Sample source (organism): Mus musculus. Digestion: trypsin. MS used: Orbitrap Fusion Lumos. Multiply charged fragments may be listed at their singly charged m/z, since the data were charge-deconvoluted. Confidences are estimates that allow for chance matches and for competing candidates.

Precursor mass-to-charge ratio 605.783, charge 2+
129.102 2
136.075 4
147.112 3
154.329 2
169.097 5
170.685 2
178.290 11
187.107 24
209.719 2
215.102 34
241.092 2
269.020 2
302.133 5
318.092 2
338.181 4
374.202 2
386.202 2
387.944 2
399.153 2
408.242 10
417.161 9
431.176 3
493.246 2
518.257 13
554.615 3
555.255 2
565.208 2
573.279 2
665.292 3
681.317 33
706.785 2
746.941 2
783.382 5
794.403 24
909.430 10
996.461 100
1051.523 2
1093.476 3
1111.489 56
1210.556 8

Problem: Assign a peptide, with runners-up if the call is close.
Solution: VDSDLYNEQK
Estimated probability: 0.99

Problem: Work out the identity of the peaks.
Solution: y1 (147.112), y4 (518.257), y5 (681.317), y6 (794.403), y7 (909.430), y8 (996.461), y9 (1111.489), b2 (215.102), b3 (302.133), b4 (417.161), y1-H2O (129.102), y3-H2O (386.202), y9-H2O (1093.476), b4-H2O (399.153), a2 (187.107), prec (1210.556), int DSD (318.092), int DSDL (431.176), imm Y (136.075)

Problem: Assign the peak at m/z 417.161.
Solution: The ion b4 accounts for m/z 417.161: the first 4 residues (VDSD), charge 1+.